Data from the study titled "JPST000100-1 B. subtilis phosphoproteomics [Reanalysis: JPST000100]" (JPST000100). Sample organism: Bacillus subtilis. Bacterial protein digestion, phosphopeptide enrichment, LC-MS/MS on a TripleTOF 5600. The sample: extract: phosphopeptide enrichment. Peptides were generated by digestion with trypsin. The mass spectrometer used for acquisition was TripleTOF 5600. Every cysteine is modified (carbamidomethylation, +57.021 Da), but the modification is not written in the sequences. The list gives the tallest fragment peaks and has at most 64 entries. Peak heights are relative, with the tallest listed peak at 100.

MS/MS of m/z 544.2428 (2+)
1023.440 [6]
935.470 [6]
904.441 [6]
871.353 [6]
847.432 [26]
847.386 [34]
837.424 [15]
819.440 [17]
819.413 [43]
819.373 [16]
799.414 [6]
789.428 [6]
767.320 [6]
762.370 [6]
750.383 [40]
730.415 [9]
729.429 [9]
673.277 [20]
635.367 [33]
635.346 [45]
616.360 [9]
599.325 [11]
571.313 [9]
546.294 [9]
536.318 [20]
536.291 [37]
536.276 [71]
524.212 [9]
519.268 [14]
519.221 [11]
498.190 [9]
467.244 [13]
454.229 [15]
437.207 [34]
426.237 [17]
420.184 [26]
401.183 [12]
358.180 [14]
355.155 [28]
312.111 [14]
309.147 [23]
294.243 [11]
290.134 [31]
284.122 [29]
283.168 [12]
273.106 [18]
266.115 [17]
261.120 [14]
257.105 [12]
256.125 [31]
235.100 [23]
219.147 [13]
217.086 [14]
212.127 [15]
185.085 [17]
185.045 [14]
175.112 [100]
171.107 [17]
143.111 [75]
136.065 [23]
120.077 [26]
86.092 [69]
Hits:
- GIS[Phospho]DVVFDR 99%
Theoretical neutral mass: 1086.4747 Da
Error: -3.3 ppm
Source protein: Large ribosomal subunit protein uL18 (rplR, P46899)
Position in protein: 89-97
Measured neutral mass: 1086.471 Da
Stretches of unproven order: G1-S3, F7-R9
What each peak is: b4-H3PO4 355.155 | y3-NH3 420.184 | y3 437.207 | b5-H3PO4 454.229 | y4 536.276 | y5 635.346 | y6 750.383 | y7-H3PO4 819.413